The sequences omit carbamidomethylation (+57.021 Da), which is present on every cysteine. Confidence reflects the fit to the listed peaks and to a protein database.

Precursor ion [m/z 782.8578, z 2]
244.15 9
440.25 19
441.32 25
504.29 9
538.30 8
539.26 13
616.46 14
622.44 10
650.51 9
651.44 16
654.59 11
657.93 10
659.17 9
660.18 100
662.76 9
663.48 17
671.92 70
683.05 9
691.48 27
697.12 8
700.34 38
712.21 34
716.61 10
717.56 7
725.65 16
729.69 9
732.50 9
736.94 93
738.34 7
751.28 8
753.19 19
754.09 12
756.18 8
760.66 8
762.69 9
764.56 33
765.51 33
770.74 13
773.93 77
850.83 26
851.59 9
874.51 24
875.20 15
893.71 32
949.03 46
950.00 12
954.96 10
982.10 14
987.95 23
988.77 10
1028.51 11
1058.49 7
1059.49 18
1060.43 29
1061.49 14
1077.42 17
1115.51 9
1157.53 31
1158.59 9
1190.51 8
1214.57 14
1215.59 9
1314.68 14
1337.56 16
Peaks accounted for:
| m/z | ion |
|---|---|
| 651.44 | y6 |
| 738.34 | y7 +S |
| 875.20 | y8 +H |
| 1077.42 | y10 +SD |
| 539.26 | y10^2 |
| 1190.51 | y11 +I |
| 1337.56 | y12 +F |
| 1028.51 | b9 |
| 1157.53 | b10 +E |
| 1214.57 | b11 +G |
| 671.92 | b12^2 +Q |
| 700.34 | b13^2 +G |
| 1059.49 | y10-H2O |
| 1060.43 | y10-NH3 |
| 773.93 | p-H2O^2 |
| 1061.49 | y10-NH3 M+1 |
| 1158.59 | b10 M+1 |
| 1215.59 | b11 M+1 |
Ranking:
1) VQFISDHSNEGQGF: 0.99
Modified residues: none; Mass error: +3.6 ppm; Share of listed intensity explained: 32%; Cleavages seen: 11 of 13; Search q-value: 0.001; From protein: Cubilin (CUBN, O60494); Protein positions: 2193-2206; Protein's organism: Homo sapiens

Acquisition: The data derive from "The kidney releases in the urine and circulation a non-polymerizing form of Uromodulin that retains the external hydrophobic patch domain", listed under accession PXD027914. Source organism: Homo sapiens. Sample details: method: Orbitrap Fusion Lumos, chymotrypsin digest, CID. The protease used was chymotrypsin. Precursor fragmentation: CID. MS2 resolution: low (0.5 m/z tolerance).